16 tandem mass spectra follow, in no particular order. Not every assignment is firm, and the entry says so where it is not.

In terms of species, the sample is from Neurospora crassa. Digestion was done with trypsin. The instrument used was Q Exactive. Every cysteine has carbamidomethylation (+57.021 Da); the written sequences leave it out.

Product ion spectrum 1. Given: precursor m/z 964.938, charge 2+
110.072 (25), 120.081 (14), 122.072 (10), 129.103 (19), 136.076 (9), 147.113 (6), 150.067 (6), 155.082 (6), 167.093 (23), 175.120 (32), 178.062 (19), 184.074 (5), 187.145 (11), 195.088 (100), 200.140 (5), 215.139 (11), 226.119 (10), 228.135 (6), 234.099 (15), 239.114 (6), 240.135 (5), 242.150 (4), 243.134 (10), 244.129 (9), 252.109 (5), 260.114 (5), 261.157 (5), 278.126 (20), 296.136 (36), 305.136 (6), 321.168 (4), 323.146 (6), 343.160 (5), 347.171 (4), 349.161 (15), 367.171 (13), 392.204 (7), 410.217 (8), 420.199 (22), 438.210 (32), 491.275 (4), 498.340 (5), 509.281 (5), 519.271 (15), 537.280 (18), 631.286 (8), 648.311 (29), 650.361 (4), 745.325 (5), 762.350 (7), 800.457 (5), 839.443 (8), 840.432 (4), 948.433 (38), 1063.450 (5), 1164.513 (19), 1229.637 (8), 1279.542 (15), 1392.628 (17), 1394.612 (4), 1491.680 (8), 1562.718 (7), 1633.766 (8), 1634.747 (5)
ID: GHTAAVLDTDWNPFNDR
Match probability: 90%
Also possible: nothing close
Elemental formula: C84H121N25O28
Theoretical neutral mass: 1927.8813 Da
Measured neutral mass: 1927.861 Da
Interpreted peaks:
imm H	110.072
imm F	120.081
a2	167.093
y1	175.120
b2	195.088
TAA-H2O internal	226.119
HT internal	239.114
AAV internal	242.150
TAA internal	244.129
b3-H2O	278.126
b3	296.136
b4-H2O	349.161
b4	367.171
a5	410.217
b5-H2O	420.199
b5	438.210
a6	509.281
b6-H2O	519.271
b6	537.280
y5-NH3	631.286
y5	648.311
b7	650.361
y6-NH3	745.325
y6	762.350
y7	948.433
y8	1063.450
y9	1164.513
y10	1279.542
y11	1392.628
y12	1491.680
y13	1562.718
y14	1633.766

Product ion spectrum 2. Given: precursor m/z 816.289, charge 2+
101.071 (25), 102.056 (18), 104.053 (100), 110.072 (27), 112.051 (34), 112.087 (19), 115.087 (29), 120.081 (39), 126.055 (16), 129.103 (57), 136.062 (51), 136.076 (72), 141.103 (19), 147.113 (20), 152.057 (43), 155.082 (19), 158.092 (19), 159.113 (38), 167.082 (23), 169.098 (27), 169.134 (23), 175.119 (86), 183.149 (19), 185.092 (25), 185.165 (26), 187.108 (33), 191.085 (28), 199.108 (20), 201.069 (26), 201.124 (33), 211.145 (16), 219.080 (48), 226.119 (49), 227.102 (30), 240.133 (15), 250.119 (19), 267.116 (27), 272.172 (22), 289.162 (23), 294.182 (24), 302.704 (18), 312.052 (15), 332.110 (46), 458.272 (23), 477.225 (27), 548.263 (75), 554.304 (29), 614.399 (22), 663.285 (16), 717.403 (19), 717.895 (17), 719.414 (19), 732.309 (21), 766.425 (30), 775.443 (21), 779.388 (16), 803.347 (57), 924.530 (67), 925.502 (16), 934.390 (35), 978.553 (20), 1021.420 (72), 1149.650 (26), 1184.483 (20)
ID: MSMYSMAS(ph)DAGMGGR
Match probability: 99%
Also possible: nothing close
Elemental formula: C60H99N18O25PS4
Theoretical neutral mass: 1630.5649 Da
Measured neutral mass: 1630.563 Da
Interpreted peaks:
imm M	104.053
imm R-NH3	112.087
imm Y	136.076
y1-NH3	158.092
y1	175.119
a2	191.085
b2-H2O	201.069
b2	219.080
y3	289.162
b3-H2O	332.110
y5	477.225
y6	548.263
y7	663.285
y8-H3PO4	732.309
y9-H3PO4	803.347
y10-H3PO4	934.390
y11-H3PO4	1021.420
y12-H3PO4	1184.483

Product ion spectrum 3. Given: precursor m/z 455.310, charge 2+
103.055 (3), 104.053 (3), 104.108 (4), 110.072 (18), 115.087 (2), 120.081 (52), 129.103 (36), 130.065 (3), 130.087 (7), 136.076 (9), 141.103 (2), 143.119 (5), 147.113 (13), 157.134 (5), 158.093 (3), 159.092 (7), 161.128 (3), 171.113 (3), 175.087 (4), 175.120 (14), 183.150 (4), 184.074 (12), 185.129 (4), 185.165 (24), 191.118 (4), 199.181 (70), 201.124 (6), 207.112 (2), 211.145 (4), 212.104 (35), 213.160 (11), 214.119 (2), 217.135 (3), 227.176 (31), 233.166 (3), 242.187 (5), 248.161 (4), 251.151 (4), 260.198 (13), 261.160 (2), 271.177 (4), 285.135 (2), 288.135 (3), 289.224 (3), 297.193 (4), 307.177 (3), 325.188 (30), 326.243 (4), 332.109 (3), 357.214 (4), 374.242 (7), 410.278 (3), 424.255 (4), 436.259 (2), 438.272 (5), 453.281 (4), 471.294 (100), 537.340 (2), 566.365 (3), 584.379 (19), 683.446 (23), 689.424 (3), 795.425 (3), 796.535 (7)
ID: ILVLPNLK
Match probability: 99%
Also possible: nothing close
Elemental formula: C44H80N10O10
Theoretical neutral mass: 908.6059 Da
Measured neutral mass: 908.605 Da
Interpreted peaks:
y1-H2O	129.103
y1-NH3	130.087
y1	147.113
LP-CO internal	183.150
LV-CO internal	185.165
a2	199.181
LP internal	211.145
PN internal	212.104
LV internal	213.160
b2	227.176
y2-H2O	242.187
y2	260.198
LPN internal	325.188
b3	326.243
y3-NH3	357.214
y3	374.242
VLPN internal	424.255
LPNL internal	438.272
y4-H2O	453.281
y4	471.294
y5	584.379
y6	683.446
y7	796.535

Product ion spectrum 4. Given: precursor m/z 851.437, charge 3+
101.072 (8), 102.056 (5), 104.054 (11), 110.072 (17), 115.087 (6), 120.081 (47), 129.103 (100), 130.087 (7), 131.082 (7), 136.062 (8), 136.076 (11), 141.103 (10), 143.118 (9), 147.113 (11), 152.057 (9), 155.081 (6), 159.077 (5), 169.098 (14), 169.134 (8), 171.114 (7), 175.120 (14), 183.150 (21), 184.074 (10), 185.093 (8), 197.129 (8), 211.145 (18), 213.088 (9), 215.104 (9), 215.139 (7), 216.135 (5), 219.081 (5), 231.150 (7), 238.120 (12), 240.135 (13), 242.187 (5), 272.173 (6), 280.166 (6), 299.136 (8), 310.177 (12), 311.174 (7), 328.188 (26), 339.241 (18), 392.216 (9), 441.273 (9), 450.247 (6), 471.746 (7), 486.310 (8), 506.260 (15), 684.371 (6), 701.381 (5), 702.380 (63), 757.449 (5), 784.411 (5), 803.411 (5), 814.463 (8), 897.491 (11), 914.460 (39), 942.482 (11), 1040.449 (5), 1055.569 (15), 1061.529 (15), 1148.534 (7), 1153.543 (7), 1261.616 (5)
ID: SAT(ph)GPPIHGAAIPLKFPDPVNTGSK
Match probability: 70%
Also possible: S(ph)ATGPPIHGAAIPLKFPDPVNTGSK [15%]
Measured neutral mass: 2551.289 Da
Interpreted peaks (first sequence):
imm H	110.072
imm F	120.081
y1-H2O	129.103
y1-NH3	130.087
a2	131.082
y1	147.113
b2	159.077
y2-H2O	216.135
b4-H3PO4	299.136
PVN internal	311.174
PLK internal	339.241
y4	392.216
b11-H3PO4²⁺	471.746
PLKF internal	486.310
y5	506.260
y7-H2O	684.371
y7	702.380
y9	914.460
b11-H3PO4	942.482
b12-H3PO4	1055.569
y10	1061.529
b12	1153.543

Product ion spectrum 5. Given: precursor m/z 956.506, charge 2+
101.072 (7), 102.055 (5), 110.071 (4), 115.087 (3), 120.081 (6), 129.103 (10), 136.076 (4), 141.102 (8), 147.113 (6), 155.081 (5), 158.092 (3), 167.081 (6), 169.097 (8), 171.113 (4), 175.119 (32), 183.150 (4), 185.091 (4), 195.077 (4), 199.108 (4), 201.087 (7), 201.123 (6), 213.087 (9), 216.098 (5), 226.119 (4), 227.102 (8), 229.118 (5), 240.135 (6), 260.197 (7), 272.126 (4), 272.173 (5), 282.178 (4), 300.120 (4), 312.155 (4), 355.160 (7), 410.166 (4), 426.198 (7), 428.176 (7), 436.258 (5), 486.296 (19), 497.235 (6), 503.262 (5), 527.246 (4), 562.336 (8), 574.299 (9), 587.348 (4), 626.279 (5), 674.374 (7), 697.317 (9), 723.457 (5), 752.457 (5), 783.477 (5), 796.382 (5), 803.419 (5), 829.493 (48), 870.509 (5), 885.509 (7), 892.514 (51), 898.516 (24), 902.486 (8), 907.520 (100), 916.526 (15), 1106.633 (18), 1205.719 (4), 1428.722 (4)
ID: SS(ph)PGPLAVPSRPVTPTLR
Match probability: 75%
Also possible: S(ph)SPGPLAVPSRPVTPTLR [15%]
Measured neutral mass: 1910.997 Da
Interpreted peaks (first sequence):
y1-NH3	158.092
y1	175.119
PGPLA internal	436.258
y4	486.296
y10²⁺	562.336
y5	587.348
y14²⁺	752.457
y7	783.477
y16²⁺	829.493
precursor-H3PO4²⁺	907.520
y10-NH3	1106.633
y11-NH3	1205.719

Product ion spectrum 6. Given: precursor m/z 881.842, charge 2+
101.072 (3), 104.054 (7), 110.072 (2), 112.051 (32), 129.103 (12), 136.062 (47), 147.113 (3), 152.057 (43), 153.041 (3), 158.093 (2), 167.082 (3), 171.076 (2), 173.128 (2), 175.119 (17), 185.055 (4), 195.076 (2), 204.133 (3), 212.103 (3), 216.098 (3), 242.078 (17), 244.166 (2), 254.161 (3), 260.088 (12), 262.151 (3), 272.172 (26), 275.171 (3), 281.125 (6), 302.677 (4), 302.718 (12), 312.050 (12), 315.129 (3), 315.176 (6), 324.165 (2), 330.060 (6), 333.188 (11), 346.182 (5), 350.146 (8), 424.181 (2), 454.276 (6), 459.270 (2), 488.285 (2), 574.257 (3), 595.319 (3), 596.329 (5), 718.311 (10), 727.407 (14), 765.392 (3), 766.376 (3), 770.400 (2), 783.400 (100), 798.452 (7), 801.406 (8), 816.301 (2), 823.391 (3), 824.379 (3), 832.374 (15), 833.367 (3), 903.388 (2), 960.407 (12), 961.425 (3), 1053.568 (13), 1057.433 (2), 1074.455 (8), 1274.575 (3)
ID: DSGMSLNGANGSGS(ph)DASR
Match probability: 75%
Also possible: DSGMSLNGANGS(ph)GSDASR [20%]
Measured neutral mass: 1761.669 Da
Interpreted peaks (first sequence):
imm M	104.054
y1-NH3	158.093
y1	175.119
b2-H2O	185.055
b3-H2O	242.078
b3	260.088
y2	262.151
y3-H2O	315.176
y3	333.188
y6-H3PO4	574.257
y8-H3PO4	718.311
y10-H3PO4	903.388
y11-H3PO4	960.407
y12-H3PO4	1074.455
y14-H3PO4	1274.575

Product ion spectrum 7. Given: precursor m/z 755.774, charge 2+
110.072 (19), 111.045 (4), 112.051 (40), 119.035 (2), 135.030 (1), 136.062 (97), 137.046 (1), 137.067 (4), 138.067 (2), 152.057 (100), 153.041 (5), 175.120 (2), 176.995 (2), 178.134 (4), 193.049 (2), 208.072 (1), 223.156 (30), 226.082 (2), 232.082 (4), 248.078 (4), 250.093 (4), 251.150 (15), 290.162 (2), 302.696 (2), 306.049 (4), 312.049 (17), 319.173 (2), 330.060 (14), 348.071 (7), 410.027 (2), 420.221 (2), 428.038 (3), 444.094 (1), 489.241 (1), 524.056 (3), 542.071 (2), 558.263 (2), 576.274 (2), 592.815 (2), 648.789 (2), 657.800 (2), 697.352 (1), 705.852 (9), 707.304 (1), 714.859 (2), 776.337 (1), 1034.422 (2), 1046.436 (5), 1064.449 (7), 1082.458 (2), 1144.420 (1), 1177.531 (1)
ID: HIS(ph)SNSMSS(ph)TSGR
Match probability: 40%
Also possible: HISS(ph)NSMSS(ph)TSGR [20%]; HIS(ph)SNSMS(ph)STSGR [15%]; HISSNS(ph)MSS(ph)TSGR [5%]
Measured neutral mass: 1509.533 Da
Interpreted peaks (first sequence):
imm H	110.072
y1	175.120
a2	223.156
b2	251.150
y3	319.173
y4	420.221
y5-H3PO4	489.241
y6-H3PO4	576.274
y7-H3PO4	707.304

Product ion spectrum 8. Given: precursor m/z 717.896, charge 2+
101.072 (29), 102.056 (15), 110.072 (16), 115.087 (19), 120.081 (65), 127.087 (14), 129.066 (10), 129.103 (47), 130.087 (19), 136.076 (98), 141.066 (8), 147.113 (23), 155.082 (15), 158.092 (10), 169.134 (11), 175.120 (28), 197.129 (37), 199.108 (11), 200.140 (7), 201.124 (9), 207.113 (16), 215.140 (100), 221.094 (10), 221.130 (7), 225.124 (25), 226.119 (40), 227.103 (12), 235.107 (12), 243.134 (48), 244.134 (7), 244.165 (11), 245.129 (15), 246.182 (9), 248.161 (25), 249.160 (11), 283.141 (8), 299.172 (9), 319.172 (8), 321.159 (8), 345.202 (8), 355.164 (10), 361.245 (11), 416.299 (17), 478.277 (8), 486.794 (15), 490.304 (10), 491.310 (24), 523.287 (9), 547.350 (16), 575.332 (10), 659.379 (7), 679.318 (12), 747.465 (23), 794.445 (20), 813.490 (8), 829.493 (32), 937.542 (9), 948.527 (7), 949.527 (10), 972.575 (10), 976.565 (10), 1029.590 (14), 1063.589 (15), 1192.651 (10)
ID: ELYGPQSISVITK
Match probability: 99%
Also possible: nothing close
Elemental formula: C65H107N15O21
Theoretical neutral mass: 1433.7766 Da
Measured neutral mass: 1433.777 Da
Interpreted peaks:
imm Q	101.072
a1	102.056
y1-H2O	129.103
y1-NH3	130.087
imm Y	136.076
y1	147.113
a2	215.140
b2-H2O	225.124
b2	243.134
y2	248.161
GPQ internal	283.141
y3	361.245
y9-NH3²⁺	478.277
y9²⁺	486.794
y5	547.350
y7	747.465
y9	972.575
y10	1029.590
y11	1192.651

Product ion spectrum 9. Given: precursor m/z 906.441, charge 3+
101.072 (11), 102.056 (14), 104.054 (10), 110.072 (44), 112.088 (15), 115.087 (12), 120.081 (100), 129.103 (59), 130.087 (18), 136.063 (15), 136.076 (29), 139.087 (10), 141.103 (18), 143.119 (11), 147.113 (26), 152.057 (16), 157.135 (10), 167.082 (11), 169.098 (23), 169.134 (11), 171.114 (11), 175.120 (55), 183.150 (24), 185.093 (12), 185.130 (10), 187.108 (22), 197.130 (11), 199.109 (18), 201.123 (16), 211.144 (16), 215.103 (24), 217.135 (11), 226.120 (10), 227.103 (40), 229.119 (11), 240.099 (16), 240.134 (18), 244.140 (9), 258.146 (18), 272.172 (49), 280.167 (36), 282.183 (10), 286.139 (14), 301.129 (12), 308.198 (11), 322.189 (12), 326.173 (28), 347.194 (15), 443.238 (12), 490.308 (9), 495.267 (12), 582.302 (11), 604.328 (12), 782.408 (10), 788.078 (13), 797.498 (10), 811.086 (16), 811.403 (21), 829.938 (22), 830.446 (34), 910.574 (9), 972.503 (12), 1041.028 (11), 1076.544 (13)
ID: TSS(ph)PLAHFESRPLVSSHAESGLAEK
Match probability: 45%
Also possible: T(ph)SSPLAHFESRPLVSSHAESGLAEK [25%]; TS(ph)SPLAHFESRPLVSSHAESGLAEK [20%]
Measured neutral mass: 2716.301 Da
Interpreted peaks (first sequence):
imm E	102.056
imm H	110.072
imm R-NH3	112.088
imm F	120.081
y1-H2O	129.103
y1-NH3	130.087
y1	147.113
y2-H2O	258.146
PLA internal	282.183
LAH internal	322.189
y3	347.194
y6	604.328
y15-NH3²⁺	782.408
y22³⁺	788.078
y18²⁺	972.503
y19²⁺	1041.028
y20²⁺	1076.544

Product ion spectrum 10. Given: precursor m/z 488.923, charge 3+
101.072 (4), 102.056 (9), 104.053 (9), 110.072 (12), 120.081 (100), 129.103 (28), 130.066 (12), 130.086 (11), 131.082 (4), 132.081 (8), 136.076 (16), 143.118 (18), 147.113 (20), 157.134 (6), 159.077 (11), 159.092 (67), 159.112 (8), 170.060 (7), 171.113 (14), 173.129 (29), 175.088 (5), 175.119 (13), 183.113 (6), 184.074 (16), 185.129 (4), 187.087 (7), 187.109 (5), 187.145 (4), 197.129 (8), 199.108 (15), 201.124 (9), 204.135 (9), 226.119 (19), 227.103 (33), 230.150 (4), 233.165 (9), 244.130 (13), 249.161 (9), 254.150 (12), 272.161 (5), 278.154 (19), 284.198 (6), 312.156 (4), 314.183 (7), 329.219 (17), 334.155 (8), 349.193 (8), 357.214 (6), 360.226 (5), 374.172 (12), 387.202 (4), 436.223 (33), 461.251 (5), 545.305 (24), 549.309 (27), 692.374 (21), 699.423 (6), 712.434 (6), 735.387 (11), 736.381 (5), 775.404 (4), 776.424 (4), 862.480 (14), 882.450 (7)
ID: VSGIPEFWLSAMK
Match probability: 99%
Also possible: nothing close
Elemental formula: C69H105N15O18S
Theoretical neutral mass: 1463.7483 Da
Measured neutral mass: 1463.747 Da
Interpreted peaks:
imm E	102.056
imm M	104.053
imm F	120.081
y1-H2O	129.103
y1-NH3	130.086
SA-CO internal	131.082
GI-CO internal	143.118
y1	147.113
SA internal	159.077
imm W	159.092
a2	159.112
GI internal	171.113
LS-CO internal	173.129
LS-H2O internal	183.113
b2	187.109
PE-CO internal	199.108
LS internal	201.124
b3-H2O	226.119
PE internal	227.103
b3	244.130
LSA-H2O internal	254.150
LSA internal	272.161
y2	278.154
a4	329.219
FW internal	334.155
y3	349.193
b4	357.214
PEF internal	374.172
WLS internal	387.202
y4	436.223
y5	549.309
y6	735.387
y7	882.450

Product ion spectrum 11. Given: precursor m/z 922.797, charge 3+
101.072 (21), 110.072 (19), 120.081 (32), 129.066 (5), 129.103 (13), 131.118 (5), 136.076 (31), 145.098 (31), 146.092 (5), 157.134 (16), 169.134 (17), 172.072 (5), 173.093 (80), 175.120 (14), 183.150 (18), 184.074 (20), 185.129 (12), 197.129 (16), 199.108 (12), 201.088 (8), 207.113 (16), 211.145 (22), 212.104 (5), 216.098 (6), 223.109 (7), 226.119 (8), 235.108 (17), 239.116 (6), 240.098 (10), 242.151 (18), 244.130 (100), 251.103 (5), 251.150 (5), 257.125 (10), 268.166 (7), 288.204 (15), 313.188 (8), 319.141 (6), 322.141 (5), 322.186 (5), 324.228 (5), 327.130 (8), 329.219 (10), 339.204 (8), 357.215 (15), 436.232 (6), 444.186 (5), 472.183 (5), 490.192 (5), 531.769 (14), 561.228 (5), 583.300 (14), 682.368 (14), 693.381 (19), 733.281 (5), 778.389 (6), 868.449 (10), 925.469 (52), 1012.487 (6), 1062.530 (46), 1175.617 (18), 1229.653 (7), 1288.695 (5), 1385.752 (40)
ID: TAALQQSYAENGFPIIHGWVFNFR
Match probability: 99%
Also possible: nothing close
Elemental formula: C130H184N34O34
Theoretical neutral mass: 2765.3714 Da
Measured neutral mass: 2765.369 Da
Interpreted peaks:
imm Q	101.072
imm H	110.072
imm F	120.081
imm Y	136.076
a2	145.098
AL-CO internal	157.134
NG internal	172.072
b2	173.093
y1	175.120
PI-CO internal	183.150
AL internal	185.129
AE internal	201.088
YA-CO internal	207.113
PI internal	211.145
QS internal	216.098
SY-CO internal	223.109
b3-H2O	226.119
YA internal	235.108
LQ internal	242.151
b3	244.130
SY internal	251.103
IH internal	251.150
QQ internal	257.125
ALQ internal	313.188
NGF internal	319.141
SYA internal	322.141
y2	322.186
PII internal	324.228
a4	329.219
b4-H2O	339.204
b4	357.215
y3	436.232
y8²⁺	531.769
y4	583.300
y5	682.368
y11²⁺	693.381
y6	868.449
y7	925.469
y8	1062.530
y9	1175.617
y10	1288.695
y11	1385.752

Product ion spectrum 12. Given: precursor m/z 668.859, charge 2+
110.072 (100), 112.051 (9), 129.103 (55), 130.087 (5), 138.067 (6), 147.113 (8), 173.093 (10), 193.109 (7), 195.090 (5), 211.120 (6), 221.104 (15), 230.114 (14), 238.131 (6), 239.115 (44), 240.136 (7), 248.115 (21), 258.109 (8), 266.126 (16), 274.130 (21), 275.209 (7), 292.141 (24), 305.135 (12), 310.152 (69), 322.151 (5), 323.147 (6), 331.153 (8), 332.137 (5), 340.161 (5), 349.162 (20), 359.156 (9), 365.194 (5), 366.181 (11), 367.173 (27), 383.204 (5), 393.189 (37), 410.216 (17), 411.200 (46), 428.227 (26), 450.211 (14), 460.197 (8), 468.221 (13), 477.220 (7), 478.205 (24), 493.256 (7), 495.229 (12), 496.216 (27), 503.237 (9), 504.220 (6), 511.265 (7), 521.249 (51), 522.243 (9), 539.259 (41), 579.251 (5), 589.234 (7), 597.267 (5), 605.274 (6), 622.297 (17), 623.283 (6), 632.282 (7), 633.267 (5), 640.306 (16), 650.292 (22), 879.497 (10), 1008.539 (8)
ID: AEKEYQEALKK
Match probability: 90%
Also possible: nothing close
Elemental formula: C59H97N15O20
Theoretical neutral mass: 1335.7034 Da
Measured neutral mass: 1335.703 Da
Interpreted peaks:
y1-H2O	129.103
y1-NH3	130.087
y1	147.113
a2	173.093
y2	275.209
y7	879.497
y8	1008.539

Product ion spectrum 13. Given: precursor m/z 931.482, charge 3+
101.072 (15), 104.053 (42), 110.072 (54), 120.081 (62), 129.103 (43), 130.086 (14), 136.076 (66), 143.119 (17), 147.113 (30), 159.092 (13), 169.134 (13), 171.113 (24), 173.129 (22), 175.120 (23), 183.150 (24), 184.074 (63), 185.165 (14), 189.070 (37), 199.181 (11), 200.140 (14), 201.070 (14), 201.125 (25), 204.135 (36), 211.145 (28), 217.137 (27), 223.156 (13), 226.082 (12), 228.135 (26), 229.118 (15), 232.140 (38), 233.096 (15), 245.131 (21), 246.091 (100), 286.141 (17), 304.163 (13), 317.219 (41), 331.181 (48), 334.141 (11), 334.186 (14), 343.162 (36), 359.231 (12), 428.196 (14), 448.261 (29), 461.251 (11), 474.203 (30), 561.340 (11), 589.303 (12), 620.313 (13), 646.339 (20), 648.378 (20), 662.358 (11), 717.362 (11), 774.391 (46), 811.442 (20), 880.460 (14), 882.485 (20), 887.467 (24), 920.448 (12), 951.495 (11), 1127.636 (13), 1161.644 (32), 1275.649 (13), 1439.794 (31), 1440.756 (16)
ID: MGGLDFAGGTPVHISSGAAALAYSLMLGK
Match probability: 90%
Also possible: nothing close
Elemental formula: C124H198N32O37S2
Theoretical neutral mass: 2791.4037 Da
Measured neutral mass: 2791.424 Da
Interpreted peaks:
imm M	104.053
imm H	110.072
imm F	120.081
y1-H2O	129.103
y1-NH3	130.086
imm Y	136.076
y1	147.113
b2	189.070
y2	204.135
GGL internal	228.135
b3	246.091
GLD internal	286.141
y3	317.219
DFA internal	334.141
PVH internal	334.186
GGLD internal	343.162
y4	448.261
b5	474.203
y5	561.340
y6	648.378
y7	811.442
y8	882.485

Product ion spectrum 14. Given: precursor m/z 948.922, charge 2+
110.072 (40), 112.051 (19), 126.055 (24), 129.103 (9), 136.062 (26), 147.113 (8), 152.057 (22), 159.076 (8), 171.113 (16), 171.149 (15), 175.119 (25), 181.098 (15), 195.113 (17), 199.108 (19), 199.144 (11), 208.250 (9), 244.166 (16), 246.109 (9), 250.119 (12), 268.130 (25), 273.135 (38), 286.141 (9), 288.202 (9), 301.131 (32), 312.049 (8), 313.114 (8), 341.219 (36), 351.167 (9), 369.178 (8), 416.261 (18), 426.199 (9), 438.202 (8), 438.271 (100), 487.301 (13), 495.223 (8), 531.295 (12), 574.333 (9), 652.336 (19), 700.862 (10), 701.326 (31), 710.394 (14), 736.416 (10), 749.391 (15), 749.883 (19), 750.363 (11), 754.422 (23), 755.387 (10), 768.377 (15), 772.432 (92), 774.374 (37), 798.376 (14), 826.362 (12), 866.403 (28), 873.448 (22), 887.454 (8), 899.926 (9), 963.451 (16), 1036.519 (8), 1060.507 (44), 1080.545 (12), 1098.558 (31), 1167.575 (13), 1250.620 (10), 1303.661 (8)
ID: TGSPTSTS(ph)PNDPTSAGAIR
Match probability: 95%
Also possible: nothing close
Elemental formula: C73H122N23O34P
Theoretical neutral mass: 1895.8262 Da
Measured neutral mass: 1895.829 Da
Interpreted peaks:
b2	159.076
y1	175.119
b3	246.109
SPT-H2O internal	268.130
SPT internal	286.141
y2	288.202
y4	416.261
b5-H2O	426.199
y5	487.301
y6	574.333
y8-H2O	754.422
y8	772.432
b9-H3PO4	798.376
y16²⁺	826.362
y9	887.454
precursor-H3PO4²⁺	899.926
y11-H2O	1080.545
y11	1098.558
y12-H3PO4	1167.575

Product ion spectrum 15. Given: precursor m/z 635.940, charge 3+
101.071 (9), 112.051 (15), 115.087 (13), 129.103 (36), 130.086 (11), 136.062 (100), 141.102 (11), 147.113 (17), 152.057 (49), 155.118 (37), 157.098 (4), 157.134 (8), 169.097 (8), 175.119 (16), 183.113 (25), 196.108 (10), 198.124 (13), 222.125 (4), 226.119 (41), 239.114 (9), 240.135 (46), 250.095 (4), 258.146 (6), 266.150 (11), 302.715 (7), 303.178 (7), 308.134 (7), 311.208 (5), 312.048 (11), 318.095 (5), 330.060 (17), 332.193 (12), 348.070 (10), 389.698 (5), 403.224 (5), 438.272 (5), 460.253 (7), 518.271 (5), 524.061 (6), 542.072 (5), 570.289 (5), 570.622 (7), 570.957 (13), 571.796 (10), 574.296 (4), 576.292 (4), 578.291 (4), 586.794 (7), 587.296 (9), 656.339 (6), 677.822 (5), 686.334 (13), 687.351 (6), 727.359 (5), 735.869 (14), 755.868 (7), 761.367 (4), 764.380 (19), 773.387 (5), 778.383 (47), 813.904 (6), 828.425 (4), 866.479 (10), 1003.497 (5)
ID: T(ph)VGVNDS(ph)RTELNGAGQK
Match probability: 55%
Also possible: T(ph)VGVNDSRT(ph)ELNGAGQK [45%]
Measured neutral mass: 1904.798 Da
Interpreted peaks (first sequence):
imm Q	101.071
y1-H2O	129.103
y1-NH3	130.086
y1	147.113
b2-H3PO4	183.113
b3-H3PO4	240.135
y2-NH3	258.146
y3	332.193
y5	460.253
y11-H3PO4²⁺	571.796
y6	574.296
y13-H3PO4²⁺	686.334
y14-H3PO4²⁺	735.869
y15-H3PO4²⁺	764.380

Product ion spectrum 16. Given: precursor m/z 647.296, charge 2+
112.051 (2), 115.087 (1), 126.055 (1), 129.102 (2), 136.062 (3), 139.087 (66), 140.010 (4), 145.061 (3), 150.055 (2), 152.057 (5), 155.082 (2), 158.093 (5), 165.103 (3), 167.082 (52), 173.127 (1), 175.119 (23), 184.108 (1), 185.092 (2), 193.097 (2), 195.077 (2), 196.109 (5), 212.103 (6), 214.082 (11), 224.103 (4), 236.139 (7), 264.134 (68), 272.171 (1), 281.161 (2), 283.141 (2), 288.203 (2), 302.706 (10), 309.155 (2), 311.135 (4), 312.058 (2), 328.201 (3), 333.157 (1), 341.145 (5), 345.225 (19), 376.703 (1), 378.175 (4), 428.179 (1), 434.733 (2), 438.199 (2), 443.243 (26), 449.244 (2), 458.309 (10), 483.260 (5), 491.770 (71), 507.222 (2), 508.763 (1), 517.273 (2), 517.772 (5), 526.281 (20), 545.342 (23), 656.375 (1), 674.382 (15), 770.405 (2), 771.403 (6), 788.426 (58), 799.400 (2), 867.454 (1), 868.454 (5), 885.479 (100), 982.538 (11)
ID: SGS(ph)PPNESIGLR
Match probability: 99%
Also possible: nothing close
Elemental formula: C50H85N16O22P
Theoretical neutral mass: 1292.5762 Da
Measured neutral mass: 1292.577 Da
Interpreted peaks:
b2	145.061
y1-NH3	158.093
y1	175.119
PN-CO internal	184.108
PN internal	212.103
b3-H3PO4	214.082
y2	288.203
PPN internal	309.155
b4-H3PO4	311.135
b3	312.058
y3-NH3	328.201
PNE internal	341.145
y3	345.225
PNES internal	428.179
y8-NH3²⁺	434.733
PPNE internal	438.199
y8²⁺	443.243
y4	458.309
y9-NH3²⁺	483.260
y9²⁺	491.770
y10-H3PO4²⁺	526.281
y5	545.342
y6-H2O	656.375
y6	674.382
y7-NH3	771.403
y7	788.426
y8-NH3	868.454
y8	885.479
y9	982.538